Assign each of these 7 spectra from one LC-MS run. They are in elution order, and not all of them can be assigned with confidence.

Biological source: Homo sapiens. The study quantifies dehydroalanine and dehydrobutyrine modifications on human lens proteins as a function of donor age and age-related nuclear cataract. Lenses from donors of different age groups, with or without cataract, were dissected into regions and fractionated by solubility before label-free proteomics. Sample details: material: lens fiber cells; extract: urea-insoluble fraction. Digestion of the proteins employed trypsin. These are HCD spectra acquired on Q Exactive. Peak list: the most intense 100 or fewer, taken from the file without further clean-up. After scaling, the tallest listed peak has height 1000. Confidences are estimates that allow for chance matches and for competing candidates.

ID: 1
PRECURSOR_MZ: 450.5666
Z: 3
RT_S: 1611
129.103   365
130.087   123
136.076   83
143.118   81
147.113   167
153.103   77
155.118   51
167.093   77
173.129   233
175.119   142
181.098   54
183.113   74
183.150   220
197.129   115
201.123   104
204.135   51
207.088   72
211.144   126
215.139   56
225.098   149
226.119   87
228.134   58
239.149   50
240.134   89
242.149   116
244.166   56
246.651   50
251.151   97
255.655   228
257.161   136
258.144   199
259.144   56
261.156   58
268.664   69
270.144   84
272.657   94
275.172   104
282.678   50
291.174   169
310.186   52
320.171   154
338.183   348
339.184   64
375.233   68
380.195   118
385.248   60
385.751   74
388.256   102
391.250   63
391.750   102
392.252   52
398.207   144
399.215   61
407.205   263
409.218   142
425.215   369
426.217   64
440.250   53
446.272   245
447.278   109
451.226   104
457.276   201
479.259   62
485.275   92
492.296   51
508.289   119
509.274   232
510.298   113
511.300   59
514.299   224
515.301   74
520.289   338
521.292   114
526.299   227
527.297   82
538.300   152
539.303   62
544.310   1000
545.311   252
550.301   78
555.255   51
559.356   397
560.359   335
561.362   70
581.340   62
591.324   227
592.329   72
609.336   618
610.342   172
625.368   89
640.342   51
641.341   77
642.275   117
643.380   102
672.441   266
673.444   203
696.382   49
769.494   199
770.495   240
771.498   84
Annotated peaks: 147.113 -> y1 +K | 275.172 -> y2 +Q | 388.256 -> y3 +I | 555.255 -> y4 +S[+79.9663] | 201.123 -> b2 +SL | 338.183 -> b3 +H | 425.215 -> b4 +S | 538.300 -> b5 +I | 609.336 -> b6 +A | 129.103 -> y1-H2O | 130.087 -> y1-NH3 | 257.161 -> y2-H2O | 258.144 -> y2-NH3 | 457.276 -> y4-H3PO4 | 544.310 -> y5-H3PO4 | 272.657 -> y5-H3PO4^2 | 643.380 -> y6-H3PO4 | 526.299 -> y10-H3PO4^2 | 183.113 -> b2-H2O | 320.171 -> b3-H2O | 407.205 -> b4-H2O | 520.289 -> b5-H2O | 591.324 -> b6-H2O | 173.129 -> a2 | 310.186 -> a3 | 581.340 -> a6 | 207.088 -> int HS-H2O | 225.098 -> int HS | 242.149 -> int IQ | 251.151 -> int LH | 409.218 -> int HSIA | 339.184 -> b3 M+1 | 426.217 -> b4 M+1 | 521.292 -> b5-H2O M+1 | 539.303 -> b5 M+1 | 545.311 -> y5-H3PO4 M+1 | 592.329 -> b6-H2O M+1 | 610.342 -> b6 M+1
Proposed peptide: SLHSIAVSS[+79.9663]IQK 0.95 / SLHSIAVS[+79.9663]SIQK 0.05
Residues whose order the peaks leave open: S1-L2, V7-S8

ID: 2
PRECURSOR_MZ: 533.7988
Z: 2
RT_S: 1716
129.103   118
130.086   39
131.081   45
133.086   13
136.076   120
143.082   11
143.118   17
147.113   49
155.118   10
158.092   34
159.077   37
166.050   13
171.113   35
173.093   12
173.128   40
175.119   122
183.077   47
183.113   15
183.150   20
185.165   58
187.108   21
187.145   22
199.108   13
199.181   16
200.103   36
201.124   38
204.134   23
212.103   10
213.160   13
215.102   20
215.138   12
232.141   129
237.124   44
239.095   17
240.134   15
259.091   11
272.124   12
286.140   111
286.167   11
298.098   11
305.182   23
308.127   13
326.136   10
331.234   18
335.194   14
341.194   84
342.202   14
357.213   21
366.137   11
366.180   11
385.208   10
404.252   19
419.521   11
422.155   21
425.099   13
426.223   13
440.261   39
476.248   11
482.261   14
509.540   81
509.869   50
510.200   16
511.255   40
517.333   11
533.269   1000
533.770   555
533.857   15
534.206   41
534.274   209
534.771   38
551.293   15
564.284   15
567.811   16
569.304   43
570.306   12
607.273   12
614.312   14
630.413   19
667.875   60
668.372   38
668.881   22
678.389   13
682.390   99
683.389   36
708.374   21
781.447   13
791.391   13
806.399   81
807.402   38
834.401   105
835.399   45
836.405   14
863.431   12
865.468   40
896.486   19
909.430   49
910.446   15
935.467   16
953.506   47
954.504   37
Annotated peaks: 147.113 -> y1 +K | 204.134 -> y2 +G | 341.194 -> y3 +H | 440.261 -> y4 +V | 569.304 -> y5 +E | 682.390 -> y6 +I | 896.486 -> y8 +DV | 953.506 -> y9 +G | 171.113 -> b2 +LG | 286.140 -> b3 +D | 385.208 -> b4 +V | 129.103 -> y1-H2O | 130.086 -> y1-NH3 | 187.108 -> y2-NH3 | 551.293 -> y5-H2O | 143.118 -> a2 | 357.213 -> a4 | 272.124 -> int GDV | 342.202 -> int VIE | 366.180 -> int EVH | 570.306 -> y5 M+1 | 683.389 -> y6 M+1 | 954.504 -> y9 M+1
Proposed peptide: LGDVIEVHGK 0.99
Residues whose order the peaks leave open: none

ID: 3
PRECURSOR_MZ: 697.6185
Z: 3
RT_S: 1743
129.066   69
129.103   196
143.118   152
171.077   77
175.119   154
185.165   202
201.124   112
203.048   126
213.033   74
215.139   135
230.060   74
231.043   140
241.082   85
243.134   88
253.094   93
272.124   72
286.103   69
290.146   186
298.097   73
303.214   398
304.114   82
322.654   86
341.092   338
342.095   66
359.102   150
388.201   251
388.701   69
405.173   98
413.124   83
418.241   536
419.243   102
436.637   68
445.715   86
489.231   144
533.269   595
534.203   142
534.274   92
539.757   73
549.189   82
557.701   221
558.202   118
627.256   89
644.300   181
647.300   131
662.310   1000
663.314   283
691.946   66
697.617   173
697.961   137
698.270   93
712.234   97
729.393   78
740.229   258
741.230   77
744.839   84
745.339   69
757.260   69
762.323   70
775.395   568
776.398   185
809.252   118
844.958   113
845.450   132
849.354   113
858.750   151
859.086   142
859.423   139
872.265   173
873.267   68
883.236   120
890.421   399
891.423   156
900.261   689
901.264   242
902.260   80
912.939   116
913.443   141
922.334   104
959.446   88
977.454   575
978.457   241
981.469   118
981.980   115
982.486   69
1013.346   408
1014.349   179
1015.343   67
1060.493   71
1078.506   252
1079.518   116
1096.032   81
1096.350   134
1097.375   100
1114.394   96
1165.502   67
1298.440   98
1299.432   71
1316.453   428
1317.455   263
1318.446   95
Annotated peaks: 303.214 -> y2 +RK | 418.241 -> y3 +D | 533.269 -> y4 +D | 662.310 -> y5 +E | 775.395 -> y6 +L | 388.201 -> y6^2 | 890.421 -> y7 +D | 445.715 -> y7^2 | 977.454 -> y8 +S | 489.231 -> y8^2 | 1078.506 -> y9 +T | 539.757 -> y9^2 | 744.839 -> y12^2 +HC[+57.0215]L | 231.043 -> b2 +C[+39.9949]S | 359.102 -> b3 +Q | 740.229 -> b6 +EDH | 900.261 -> b7 +C[+57.0215] | 1013.346 -> b8 +L | 1114.394 -> b9 +T | 557.701 -> b9^2 | 1316.453 -> b11 +SD | 129.103 -> y1-H2O | 644.300 -> y5-H2O | 322.654 -> y5-H2O^2 | 959.446 -> y8-H2O | 1060.493 -> y9-H2O | 213.033 -> b2-H2O | 341.092 -> b3-H2O | 883.236 -> b7-NH3 | 1097.375 -> b9-NH3 | 549.189 -> b9-NH3^2 | 1298.440 -> b11-H2O | 203.048 -> a2 | 712.234 -> a6 | 872.265 -> a7 | 691.946 -> precursor-NH3^3 | 697.617 -> precursor^3 | 215.139 -> int LT | 243.134 -> int LE | 253.094 -> int DH | 286.103 -> int TSD-H2O | 298.097 -> int HC[+57.0215] | 304.114 -> int TSD | 413.124 -> int DHC[+57.0215] | 342.095 -> b3-H2O M+1 | 388.701 -> y6^2 M+1 | 419.243 -> y3 M+1 | 534.274 -> y4 M+1 | 558.202 -> b9^2 M+1 | 663.314 -> y5 M+1 | 741.230 -> b6 M+1 | 745.339 -> y12^2 M+1 | 776.398 -> y6 M+1 | 873.267 -> a7 M+1 | 891.423 -> y7 M+1 | 901.264 -> b7 M+1 | 902.260 -> b7 M+2 | 978.457 -> y8 M+1 | 1014.349 -> b8 M+1 | 1079.518 -> y9 M+1 | 1317.455 -> b11 M+1
Proposed peptide: C[+39.9949]SQEDHC[+57.0215]LTSDLEDDRK 0.75

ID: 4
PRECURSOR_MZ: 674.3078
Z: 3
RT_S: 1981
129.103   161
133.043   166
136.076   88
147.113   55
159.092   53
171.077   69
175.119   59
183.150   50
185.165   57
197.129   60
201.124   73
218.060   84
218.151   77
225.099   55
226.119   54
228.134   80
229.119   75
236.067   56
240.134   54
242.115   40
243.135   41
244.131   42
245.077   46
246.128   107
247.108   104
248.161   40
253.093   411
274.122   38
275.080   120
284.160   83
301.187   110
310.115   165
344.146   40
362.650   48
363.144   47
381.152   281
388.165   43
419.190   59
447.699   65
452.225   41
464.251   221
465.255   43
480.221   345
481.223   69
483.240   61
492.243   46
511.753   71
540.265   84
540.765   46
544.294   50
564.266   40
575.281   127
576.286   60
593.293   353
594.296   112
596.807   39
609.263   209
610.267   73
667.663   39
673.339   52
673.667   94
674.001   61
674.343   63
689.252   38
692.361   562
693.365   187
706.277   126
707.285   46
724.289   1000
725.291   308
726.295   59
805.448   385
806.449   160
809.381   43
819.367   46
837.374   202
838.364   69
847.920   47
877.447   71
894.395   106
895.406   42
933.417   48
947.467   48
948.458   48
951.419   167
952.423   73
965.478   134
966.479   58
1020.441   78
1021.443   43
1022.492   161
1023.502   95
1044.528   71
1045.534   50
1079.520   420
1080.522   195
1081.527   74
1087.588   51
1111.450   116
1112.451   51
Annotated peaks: 147.113 -> y1 +K | 218.151 -> y2 +A | 564.266 -> y9^2 | 253.093 -> b2 +DH | 310.115 -> b3 +G | 381.152 -> b4 +A | 480.221 -> b5 +V | 609.263 -> b6 +E | 724.289 -> b7 +D | 362.650 -> b7^2 | 837.374 -> b8 +L | 419.190 -> b8^2 | 894.395 -> b9 +G | 447.699 -> b9^2 | 951.419 -> b10 +G | 1111.450 -> b11 +C[+57.0215] | 129.103 -> y1-H2O | 201.124 -> y2-NH3 | 363.144 -> b4-H2O | 706.277 -> b7-H2O | 819.367 -> b8-H2O | 225.099 -> a2 | 452.225 -> a5 | 809.381 -> a8 | 218.060 -> int GC[+57.0215] | 228.134 -> int GAV | 229.119 -> int VE | 245.077 -> int ED | 246.128 -> int C[+57.0215]L-CO | 274.122 -> int C[+57.0215]L | 275.080 -> int GGC[+57.0215] | 344.146 -> int VED | 388.165 -> int LGGC[+57.0215] | 133.043 -> imm(C(cam)) | 136.076 -> imm(Y) | 481.223 -> b5 M+1 | 610.267 -> b6 M+1 | 707.285 -> b7-H2O M+1 | 725.291 -> b7 M+1 | 726.295 -> b7 M+2 | 895.406 -> b9 M+1 | 952.423 -> b10 M+1 | 1112.451 -> b11 M+1
Proposed peptide: DHGAVEDLGGC[+57.0215]LVE[+57.0215]YMAK 0.40 / DHGAVEDLGGC[+57.0215]LVEYM[+57.0215]AK 0.35

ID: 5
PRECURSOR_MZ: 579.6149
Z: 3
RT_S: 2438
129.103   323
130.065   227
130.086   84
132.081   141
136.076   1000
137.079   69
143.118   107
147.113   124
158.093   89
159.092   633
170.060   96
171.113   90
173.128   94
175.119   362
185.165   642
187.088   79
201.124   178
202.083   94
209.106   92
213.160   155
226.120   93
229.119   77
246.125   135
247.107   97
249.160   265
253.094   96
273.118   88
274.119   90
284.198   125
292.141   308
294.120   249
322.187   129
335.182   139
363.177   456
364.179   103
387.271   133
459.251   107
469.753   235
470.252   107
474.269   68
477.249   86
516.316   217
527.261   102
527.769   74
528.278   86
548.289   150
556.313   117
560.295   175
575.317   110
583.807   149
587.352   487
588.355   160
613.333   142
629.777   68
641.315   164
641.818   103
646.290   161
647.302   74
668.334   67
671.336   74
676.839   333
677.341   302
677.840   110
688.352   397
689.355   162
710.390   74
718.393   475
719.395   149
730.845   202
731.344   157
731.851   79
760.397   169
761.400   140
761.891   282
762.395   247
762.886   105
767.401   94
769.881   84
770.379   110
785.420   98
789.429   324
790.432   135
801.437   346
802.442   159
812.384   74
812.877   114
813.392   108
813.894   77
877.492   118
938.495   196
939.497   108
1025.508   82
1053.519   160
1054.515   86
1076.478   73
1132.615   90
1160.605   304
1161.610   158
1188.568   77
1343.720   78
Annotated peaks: 147.113 -> y1 +K | 477.249 -> y4 +GC[+57.0215]I | 548.289 -> y5 +A | 1025.508 -> y9 | 1188.568 -> y10 +Y | 730.845 -> y13^2 +SNA | 812.384 -> y14^2 +Y | 129.103 -> y1-H2O | 130.086 -> y1-NH3 | 249.160 -> a2 | 136.076 -> imm(Y) | 137.079 -> imm(Y) M+1 | 731.344 -> y13^2 M+1 | 731.851 -> y13^2 M+2
Proposed peptide: LYSNAYLNDLAGC[+57.0215]IK with a sodium ion in place of a proton (+21.982 Da); the site is not settled 0.40

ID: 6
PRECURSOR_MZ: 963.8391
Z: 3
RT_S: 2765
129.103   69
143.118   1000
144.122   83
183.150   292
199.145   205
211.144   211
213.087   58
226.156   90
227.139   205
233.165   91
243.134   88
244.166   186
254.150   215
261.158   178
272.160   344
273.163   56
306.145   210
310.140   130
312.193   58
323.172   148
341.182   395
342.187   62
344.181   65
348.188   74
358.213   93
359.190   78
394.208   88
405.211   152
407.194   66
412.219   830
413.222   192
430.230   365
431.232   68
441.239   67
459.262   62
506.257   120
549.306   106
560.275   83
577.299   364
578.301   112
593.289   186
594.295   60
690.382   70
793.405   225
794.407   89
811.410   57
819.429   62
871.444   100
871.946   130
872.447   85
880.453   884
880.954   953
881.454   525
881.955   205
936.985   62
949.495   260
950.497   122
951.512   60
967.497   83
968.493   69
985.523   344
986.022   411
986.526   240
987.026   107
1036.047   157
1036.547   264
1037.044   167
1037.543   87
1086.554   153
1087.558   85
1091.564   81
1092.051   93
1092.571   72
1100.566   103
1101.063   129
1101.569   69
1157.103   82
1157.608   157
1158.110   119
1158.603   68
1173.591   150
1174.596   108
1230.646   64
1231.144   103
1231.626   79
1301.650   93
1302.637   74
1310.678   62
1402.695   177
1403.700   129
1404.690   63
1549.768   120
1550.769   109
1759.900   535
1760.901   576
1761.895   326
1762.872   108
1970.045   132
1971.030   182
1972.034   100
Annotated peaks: 261.158 -> y3 +GGK | 348.188 -> y4 +S | 405.211 -> y5 +G | 506.257 -> y6 +T | 593.289 -> y7 +S | 793.405 -> y9 +SL | 949.495 -> y11 +GV | 1086.554 -> y12 +H | 1173.591 -> y13 +S | 1301.650 -> y14 +Q | 1402.695 -> y15 +T | 1549.768 -> y16 +F | 1759.900 -> y18 +PL | 880.453 -> y18^2 | 936.985 -> y19^2 +I | 1970.045 -> y20 +P | 985.523 -> y20^2 | 1036.047 -> y21^2 +T | 1100.566 -> y22^2 +E | 1157.103 -> y23^2 +I | 1230.646 -> y24^2 +F | 272.160 -> b2 +[+57.0215]-LT | 359.190 -> b3 +S | 430.230 -> b4 +A | 577.299 -> b5 +F | 690.382 -> b6 +I | 819.429 -> b7 +E | 129.103 -> y1-H2O | 871.444 -> y18-H2O^2 | 871.946 -> y18-NH3^2 | 1091.564 -> y22-H2O^2 | 1092.051 -> y22-NH3^2 | 254.150 -> b2-H2O | 341.182 -> b3-H2O | 412.219 -> b4-H2O | 143.118 -> a1 | 244.166 -> a2 | 549.306 -> a5 | 183.150 -> int PI-CO | 211.144 -> int PI | 243.134 -> int IE | 306.145 -> int SAF | 312.193 -> int TPI | 344.181 -> int IET | 358.213 -> int PLF | 407.194 -> int TSAF | 459.262 -> int PLFT | 144.122 -> a1 M+1 | 273.163 -> b2 M+1 | 342.187 -> b3-H2O M+1 | 413.222 -> b4-H2O M+1 | 431.232 -> b4 M+1 | 578.301 -> b5 M+1 | 594.295 -> y7 M+1 | 794.407 -> y9 M+1 | 872.447 -> y18-NH3^2 M+1 | 880.954 -> y18^2 M+1 | 881.454 -> y18^2 M+2 | 881.955 -> y18^2 M+3 | 950.497 -> y11 M+1 | 986.022 -> y20^2 M+1 | 986.526 -> y20^2 M+2 | 987.026 -> y20^2 M+3 | 1036.547 -> y21^2 M+1 | 1037.044 -> y21^2 M+2 | 1037.543 -> y21^2 M+3 | 1087.558 -> y12 M+1 | 1101.063 -> y22^2 M+1 | 1101.569 -> y22^2 M+2 | 1157.608 -> y23^2 M+1 | 1158.110 -> y23^2 M+2 | 1158.603 -> y23^2 M+3 | 1174.596 -> y13 M+1 | 1231.144 -> y24^2 M+1 | 1403.700 -> y15 M+1 | 1550.769 -> y16 M+1 | 1760.901 -> y18 M+1 | 1761.895 -> y18 M+2
Proposed peptide: [+57.0215]-LTSAFIETPIPLFTQSHGVSLSTGSGGK 0.75

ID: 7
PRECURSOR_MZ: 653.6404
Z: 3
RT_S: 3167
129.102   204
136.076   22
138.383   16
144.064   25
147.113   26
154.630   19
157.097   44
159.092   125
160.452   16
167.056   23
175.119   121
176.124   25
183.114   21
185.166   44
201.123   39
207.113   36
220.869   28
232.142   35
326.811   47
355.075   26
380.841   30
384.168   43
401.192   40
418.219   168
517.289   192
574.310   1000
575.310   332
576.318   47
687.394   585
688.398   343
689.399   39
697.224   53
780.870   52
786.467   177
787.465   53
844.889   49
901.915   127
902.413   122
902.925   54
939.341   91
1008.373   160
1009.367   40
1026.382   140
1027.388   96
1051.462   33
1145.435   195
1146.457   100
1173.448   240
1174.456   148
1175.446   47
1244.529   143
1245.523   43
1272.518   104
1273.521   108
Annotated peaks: 175.119 -> y1 +R | 232.142 -> y2 +G | 418.219 -> y3 +W | 517.289 -> y4 +V | 574.310 -> y5 +G | 687.394 -> y6 +L | 786.467 -> y7 +V | 844.889 -> y14^2 | 901.915 -> y15^2 +N | 157.097 -> b2 +GV | 697.224 -> b6 | 939.341 -> b8 +IE | 1026.382 -> b9 +S | 1173.448 -> b10 +F | 1272.518 -> b11 +V | 401.192 -> y3-NH3 | 1008.373 -> b9-H2O | 129.102 -> a2 | 1244.529 -> a11 | 159.092 -> imm(W) | 176.124 -> y1 M+1 | 575.310 -> y5 M+1 | 576.318 -> y5 M+2 | 688.398 -> y6 M+1 | 689.399 -> y6 M+2 | 787.465 -> y7 M+1 | 902.413 -> y15^2 M+1 | 1027.388 -> b9 M+1 | 1174.456 -> b10 M+1 | 1245.523 -> a11 M+1 | 1273.521 -> b11 M+1
Proposed peptide: GVNEC[+57.0215]DIESFVLGVWGR and a sodium ion in place of a proton (+21.982 Da), position not fixed by the fragments 0.90